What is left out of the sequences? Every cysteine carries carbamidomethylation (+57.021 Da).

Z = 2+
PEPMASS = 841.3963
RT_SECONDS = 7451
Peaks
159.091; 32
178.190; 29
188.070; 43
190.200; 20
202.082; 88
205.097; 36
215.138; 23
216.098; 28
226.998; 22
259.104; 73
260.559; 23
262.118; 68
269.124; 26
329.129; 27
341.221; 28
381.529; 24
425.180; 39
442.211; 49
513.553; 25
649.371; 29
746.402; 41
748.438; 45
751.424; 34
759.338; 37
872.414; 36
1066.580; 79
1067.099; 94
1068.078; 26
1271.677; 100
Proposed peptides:
  LTESPCALVASQYGW 90%
Formula: C75H112N18O24S; Calculated mass: 1680.7818 Da; Error: -2.2 ppm; Intensity explained: 28%; Bond coverage: 6 of 14; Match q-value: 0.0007; Source protein: Endoplasmin (HSP90B1, P14625); Location: 640-654; Species: Homo sapiens; Peptide ends: one end was not made by the enzyme; Residues the ladder does not order: L1-T2, E3-A7, V9-Q12
Assigned peaks: y2 262.118; internal PCAL 442.211; y3 425.180; b7 759.338; b8 872.414; y1 205.097; immonium W 159.091; internal PCA 329.129; b2 215.138

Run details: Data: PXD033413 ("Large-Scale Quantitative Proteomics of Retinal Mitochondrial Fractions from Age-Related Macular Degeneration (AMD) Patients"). The sample is from Homo sapiens. Conditions of this sample: material: retinal pigment epithelium, organelle-enriched fraction; clinical group: no AMD (Minnesota Grading System stage 1). Proteins were proteolysed with trypsin. The mass spectrometer was Orbitrap Fusion Lumos.